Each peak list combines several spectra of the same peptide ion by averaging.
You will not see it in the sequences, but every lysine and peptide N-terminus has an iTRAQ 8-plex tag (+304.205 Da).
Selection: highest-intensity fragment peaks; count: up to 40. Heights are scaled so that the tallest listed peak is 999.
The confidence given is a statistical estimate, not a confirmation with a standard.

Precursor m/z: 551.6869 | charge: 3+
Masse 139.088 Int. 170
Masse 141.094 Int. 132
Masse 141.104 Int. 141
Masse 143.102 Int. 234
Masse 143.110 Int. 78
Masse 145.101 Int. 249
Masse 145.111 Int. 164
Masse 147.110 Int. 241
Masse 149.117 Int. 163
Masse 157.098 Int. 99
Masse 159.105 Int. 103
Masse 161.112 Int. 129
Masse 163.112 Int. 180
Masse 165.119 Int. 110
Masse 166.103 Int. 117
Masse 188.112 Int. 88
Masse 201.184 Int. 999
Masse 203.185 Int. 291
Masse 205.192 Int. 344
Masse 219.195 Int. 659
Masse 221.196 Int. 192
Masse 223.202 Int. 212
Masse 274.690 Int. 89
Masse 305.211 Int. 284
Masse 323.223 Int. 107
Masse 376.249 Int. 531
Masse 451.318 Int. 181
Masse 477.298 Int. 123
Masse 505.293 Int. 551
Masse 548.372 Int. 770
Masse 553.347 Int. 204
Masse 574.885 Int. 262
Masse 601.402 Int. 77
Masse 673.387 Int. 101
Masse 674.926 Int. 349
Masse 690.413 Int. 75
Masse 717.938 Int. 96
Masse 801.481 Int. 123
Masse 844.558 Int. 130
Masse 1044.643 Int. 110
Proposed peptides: {"AEPAKPK": "99%"}
Elemental formula: C54[13C]21H129N18[15N]3O19; Bonds covered: 5 of 6; Protein: Outer membrane lipoprotein RcsF (rcsF, P69411); Location: 36-42; Species: Escherichia coli; Stretches of unproven order: P3-A4
Ions assigned: 274.690 y2²⁺; 305.211 cleaved tag; 376.249 b1; 451.318 y1; 477.298 a2; 505.293 b2; 548.372 y2; 553.347 b5²⁺; 574.885 y5²⁺; 601.402 internal PAK; 673.387 b4

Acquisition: Sample origin: Escherichia coli. Which fragmentation method? HCD.